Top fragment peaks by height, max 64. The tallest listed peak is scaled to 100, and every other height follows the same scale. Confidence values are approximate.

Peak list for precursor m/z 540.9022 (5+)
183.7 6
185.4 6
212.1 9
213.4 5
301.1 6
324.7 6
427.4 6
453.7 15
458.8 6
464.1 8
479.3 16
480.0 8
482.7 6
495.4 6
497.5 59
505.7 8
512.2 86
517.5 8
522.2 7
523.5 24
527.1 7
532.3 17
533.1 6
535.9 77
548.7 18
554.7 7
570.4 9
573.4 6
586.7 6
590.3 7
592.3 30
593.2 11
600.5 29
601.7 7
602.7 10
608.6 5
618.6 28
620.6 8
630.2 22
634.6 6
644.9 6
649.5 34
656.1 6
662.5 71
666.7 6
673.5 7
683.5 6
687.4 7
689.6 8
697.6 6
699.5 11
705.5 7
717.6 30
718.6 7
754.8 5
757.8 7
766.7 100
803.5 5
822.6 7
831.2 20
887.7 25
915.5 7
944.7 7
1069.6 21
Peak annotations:
y12+++: 479.3
b4+: 517.5
y15+++: 592.3
b5-H2O+: 600.5
b5-H2O+ isotope: 601.7
b5+: 618.6
y16+++: 630.2
y11++: 649.5
y5-H2O+: 683.5
b6-H2O+: 699.5
b6+: 717.6
b6+ isotope: 718.6
y13++: 766.7
y14++: 831.2
y15++: 887.7
y9+: 1069.6
Interpretation: KIQFTVPLLEPHLDPEAAEQIRR (99%)
Modified residues: none | Molecular formula: C122H198N34O35 | Theoretical neutral mass: 2699.4759 Da | Share of listed intensity explained: 38% | Bonds covered: 10 of 22 | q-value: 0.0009 | From protein: Protein phosphatase 1 regulatory subunit 1A (PPP1R1A, A0ABM5FPM7) | Neutral mass: 2699.475 Da | Residues whose order the peaks leave open: K1-F4, L13-D14, P15-R23

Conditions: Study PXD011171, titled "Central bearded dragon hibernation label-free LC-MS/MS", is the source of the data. Sample organism: Pogona vitticeps. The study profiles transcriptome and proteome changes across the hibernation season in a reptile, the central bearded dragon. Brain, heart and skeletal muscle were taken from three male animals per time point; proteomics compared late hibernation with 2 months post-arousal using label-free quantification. Digested with trypsin. MS instrument: Orbitrap Fusion Lumos. MS2 resolution: low (0.5 m/z tolerance).